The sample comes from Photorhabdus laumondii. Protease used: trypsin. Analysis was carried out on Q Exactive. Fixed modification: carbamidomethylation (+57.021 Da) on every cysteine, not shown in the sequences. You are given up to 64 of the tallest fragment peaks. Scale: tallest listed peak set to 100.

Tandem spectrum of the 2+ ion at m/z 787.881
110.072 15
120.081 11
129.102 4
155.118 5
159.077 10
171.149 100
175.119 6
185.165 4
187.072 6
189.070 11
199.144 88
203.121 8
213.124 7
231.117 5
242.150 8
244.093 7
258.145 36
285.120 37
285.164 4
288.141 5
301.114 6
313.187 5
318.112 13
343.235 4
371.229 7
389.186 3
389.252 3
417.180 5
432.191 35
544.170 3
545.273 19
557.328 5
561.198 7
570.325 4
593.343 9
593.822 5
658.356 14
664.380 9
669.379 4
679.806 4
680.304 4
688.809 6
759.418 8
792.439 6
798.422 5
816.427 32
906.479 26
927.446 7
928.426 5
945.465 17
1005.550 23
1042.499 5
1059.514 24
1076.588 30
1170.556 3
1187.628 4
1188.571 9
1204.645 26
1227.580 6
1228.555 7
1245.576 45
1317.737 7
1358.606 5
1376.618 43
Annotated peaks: 285.120: y2 +HE; 432.191: y3 +F; 545.273: y4 +I; 658.356: y5 +L; 816.427: y7 +GT; 945.465: y8 +E; 1059.514: y9 +N; 1245.576: y11 +GE; 1376.618: y12 +M; 688.809: y12++; 199.144: b2 +VV; 798.422: y7-H2O; 1170.556: y10-H2O; 1227.580: y11-H2O; 1228.555: y11-NH3; 1358.606: y12-H2O; 679.806: y12-H2O++; 680.304: y12-NH3++; 171.149: a2; 159.077: internal GT; 187.072: internal GE; 189.070: internal MG; 203.121: internal VM-CO; 231.117: internal VM; 244.093: internal EN; 288.141: internal VMG; 301.114: internal GEN; 318.112: internal MGE; 417.180: internal VMGE; 110.072: Imm-H; 120.081: Imm-F
Possible sequences:
1. VVMGENEGTLIFHE - 99%
PTMs: none
Calculated monoisotopic mass: 1573.7446 Da
Intensity explained: 67%
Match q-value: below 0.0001
Taxon: Photorhabdus laumondii
Stretches of unproven order: G4-E5, G8-T9, H13-E14